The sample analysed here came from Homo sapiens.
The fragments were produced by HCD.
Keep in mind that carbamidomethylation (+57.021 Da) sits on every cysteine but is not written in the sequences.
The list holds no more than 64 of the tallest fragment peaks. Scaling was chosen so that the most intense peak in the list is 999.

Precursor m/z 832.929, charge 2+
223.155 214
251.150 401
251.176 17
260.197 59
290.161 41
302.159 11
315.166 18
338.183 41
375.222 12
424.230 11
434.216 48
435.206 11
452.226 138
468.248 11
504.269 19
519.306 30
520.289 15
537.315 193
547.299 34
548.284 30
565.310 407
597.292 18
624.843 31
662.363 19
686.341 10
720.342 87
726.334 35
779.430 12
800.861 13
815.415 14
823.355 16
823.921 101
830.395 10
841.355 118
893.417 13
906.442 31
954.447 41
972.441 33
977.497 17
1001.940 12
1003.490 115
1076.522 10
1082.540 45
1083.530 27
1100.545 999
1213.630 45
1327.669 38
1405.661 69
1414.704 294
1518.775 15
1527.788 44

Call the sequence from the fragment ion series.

The neutral mass calculated from the precursor m/z 832.929 and charge 2+ is 1663.843 Da.

Reading from the C-terminal end, the y series starts at water plus a proton (19.018):
y2 260.197: +241.179 = maybe K + L/I; order not shown
y3 375.222: +115.025 = D
y4 504.269: +129.047 = E
y6 720.342: +216.073 = maybe D + T, or E + S; order not shown
y8 906.442: +186.100 = maybe S + V; order not shown
y9 1003.490: +97.048 = P
y10 1100.545: +97.055 = P
y11 1213.630: +113.085 = L/I
y12 1327.669: +114.039 = N
y13 1414.704: +87.035 = S
y14 1527.788: +113.084 = L/I
From the last y ion up to MH+: 137.06 = H

Start at 1.007 (a proton) and follow the b series from the N-terminus:
b2 251.150: +250.143 = maybe H + L/I; order not shown
b3 338.183: +87.033 = S
b4 452.226: +114.043 = N
b5 565.310: +113.084 = L/I
b6 662.363: +97.053 = P
b? 1405.661: +743.298 = a stretch that the mass alone does not identify
From the final b ion to the full peptide (MH+, water subtracted): 241.18 = maybe K + L/I; order not shown

Sequence with mass gaps: HLSNLPP[186.100 Da][216.073 Da]ED[241.179 Da]. Read L as L or I.

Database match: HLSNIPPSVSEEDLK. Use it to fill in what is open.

The gap of 186.100 is SV, calculated 186.100.
The gap of 216.073 is SE, calculated 216.075.
The gap of 241.179 is LK, calculated 241.179.
The peptide's calculated mass is 1663.842 Da.

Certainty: 0.99
Marked peaks: 223.155 a2, 251.150 b2, 260.197 y2, 315.166 LSN internal, 338.183 b3, 375.222 y3, 424.230 a4, 434.216 b4-H2O, 452.226 b4, 468.248 PPSVS internal, 504.269 y4, 537.315 a5, 547.299 b5-H2O, 548.284 b5-NH3, 565.310 b5, 597.292 PPSVSE internal, 662.363 b6, 720.342 y6, 823.921 prec-H2O²⁺, 906.442 y8, 1003.490 y9, 1082.540 y10-H2O, 1083.530 y10-NH3, 1100.545 y10, 1213.630 y11, 1327.669 y12, 1405.661 b13, 1414.704 y13, 1527.788 y14